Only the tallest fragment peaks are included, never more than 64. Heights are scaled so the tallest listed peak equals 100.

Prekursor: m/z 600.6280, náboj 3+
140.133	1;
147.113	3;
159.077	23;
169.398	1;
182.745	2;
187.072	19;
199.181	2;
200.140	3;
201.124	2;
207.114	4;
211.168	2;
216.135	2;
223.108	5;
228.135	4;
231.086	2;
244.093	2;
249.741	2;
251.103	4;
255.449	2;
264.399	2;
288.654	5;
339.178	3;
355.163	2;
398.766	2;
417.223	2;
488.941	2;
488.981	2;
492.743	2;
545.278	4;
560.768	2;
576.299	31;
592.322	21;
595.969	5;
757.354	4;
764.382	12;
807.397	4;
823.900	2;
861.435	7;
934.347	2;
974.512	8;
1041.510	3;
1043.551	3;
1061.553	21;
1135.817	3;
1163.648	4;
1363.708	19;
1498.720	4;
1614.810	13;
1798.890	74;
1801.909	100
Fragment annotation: y1 (147.113) | y6 (576.299) | y6^2 (288.654) | y7^2 (339.178) | y8 (764.382) | y11 (1061.553) | y14 (1363.708) | b2 (187.072) | y2-18 (216.135) | a2 (159.077)
Potential peptides:
1) DASYSSKPSLSTPSSASK (0.90)
Modified residues: none
Elemental formula: C75H122N20O31
Error: +2.0 ppm
Intensity explained: 30%
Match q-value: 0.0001
Species: Mus musculus

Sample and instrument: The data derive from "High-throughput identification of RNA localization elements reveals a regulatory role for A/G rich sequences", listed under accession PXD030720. The biological material was derived from Mus musculus. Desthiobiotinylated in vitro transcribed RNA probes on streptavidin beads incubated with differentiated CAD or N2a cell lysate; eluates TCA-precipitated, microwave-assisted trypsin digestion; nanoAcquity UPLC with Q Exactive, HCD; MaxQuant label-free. Recorded for this sample: material: RNA pull-down eluate from differentiated neuronal cell lysate; extract: desthiobiotinylated RNA affinity purification. The proteins were cleaved with trypsin. Run on Q Exactive HF. Peaks come from MaxQuant's processed lists, in which most multiply charged fragments are given as 1+.